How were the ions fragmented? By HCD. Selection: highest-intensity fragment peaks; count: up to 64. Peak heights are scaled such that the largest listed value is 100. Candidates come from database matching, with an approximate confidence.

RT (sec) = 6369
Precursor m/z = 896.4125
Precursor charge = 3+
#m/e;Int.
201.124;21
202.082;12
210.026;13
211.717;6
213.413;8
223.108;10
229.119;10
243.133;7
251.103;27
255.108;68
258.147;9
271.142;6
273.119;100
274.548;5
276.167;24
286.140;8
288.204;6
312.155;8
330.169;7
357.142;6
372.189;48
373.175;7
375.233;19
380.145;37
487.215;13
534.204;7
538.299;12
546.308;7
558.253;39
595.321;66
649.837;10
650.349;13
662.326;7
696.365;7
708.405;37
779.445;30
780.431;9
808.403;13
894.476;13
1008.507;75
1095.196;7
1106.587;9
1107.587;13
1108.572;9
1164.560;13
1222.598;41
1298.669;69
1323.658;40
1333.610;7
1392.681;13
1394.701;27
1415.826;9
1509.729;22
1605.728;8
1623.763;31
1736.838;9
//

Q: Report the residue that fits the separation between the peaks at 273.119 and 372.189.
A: The gap comes to 99.070. The residue that fits is valine (V), residue mass 99.068.

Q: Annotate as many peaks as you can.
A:
mz,ion
276.167,y2
375.233,y3
538.299,y4
595.321,y5
708.405,y6
779.445,y7
894.476,y8
1008.507,y9
1107.587,y10
1222.598,y11
1323.658,y12
662.326,y12^2
1394.701,y13
1509.729,y14
1623.763,y15
1736.838,y16
202.082,b2
273.119,b3
372.189,b4
487.215,b5
558.253,b6
1605.728,y15-H2O
255.108,b3-H2O
201.124,internal VT
258.147,internal SAV
286.140,internal AVD
373.175,internal SAVD

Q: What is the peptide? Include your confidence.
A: (carb)-ASAVDAMDFINDATDVNDALGYVTR
Estimated probability: 0.99
Likely co-fragmented peptide: DITADLENIFDWNVK, charge 2, m/z 896.94; its peaks: b2 229.119, b3 330.169, y4 546.308, y6 808.403, y11 1392.681